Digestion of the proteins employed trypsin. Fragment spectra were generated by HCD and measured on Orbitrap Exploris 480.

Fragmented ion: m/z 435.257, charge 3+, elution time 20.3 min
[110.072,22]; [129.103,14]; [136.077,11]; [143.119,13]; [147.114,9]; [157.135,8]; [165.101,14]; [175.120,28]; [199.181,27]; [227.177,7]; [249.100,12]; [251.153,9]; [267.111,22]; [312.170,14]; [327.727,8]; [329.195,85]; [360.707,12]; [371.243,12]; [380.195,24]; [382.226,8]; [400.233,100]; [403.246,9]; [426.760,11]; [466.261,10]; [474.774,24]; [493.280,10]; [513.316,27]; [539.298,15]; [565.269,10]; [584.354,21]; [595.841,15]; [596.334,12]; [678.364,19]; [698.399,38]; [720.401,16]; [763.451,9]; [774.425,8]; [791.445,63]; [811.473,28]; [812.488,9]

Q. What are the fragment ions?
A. 175.120 (y1 +R), 329.195 (y3 +PG), 165.101 (y3^2), 400.233 (y4 +A), 513.316 (y5 +I), 584.354 (y6 +A), 698.399 (y7 +N), 474.774 (y9^2 +HL), 539.298 (y10^2 +E), 595.841 (y11^2 +I), 227.177 (b2 +II), 493.280 (b4 +EH), 720.401 (b6 +LN), 360.707 (b6^2), 791.445 (b7 +A), 312.170 (y3-17), 466.261 (y9-17^2), 774.425 (b7-17), 199.181 (a2), 763.451 (a7), 249.100 (int. EH-18), 251.153 (int. HL), 267.111 (int. EH), 380.195 (int. IEH), 110.072 (imm. H)

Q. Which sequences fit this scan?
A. IIEHLNAIAPGR
Estimated probability: 99%

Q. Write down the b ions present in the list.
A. b2, b4, b6 and b7.

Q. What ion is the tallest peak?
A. The peak at m/z 400.233 belongs to y4, i.e. the last 4 residues (APGR), charge 1+.

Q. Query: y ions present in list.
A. y1, y3, y4, y5, y6, y7, y9, y10 and y11.

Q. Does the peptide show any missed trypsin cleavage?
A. The peptide contains none.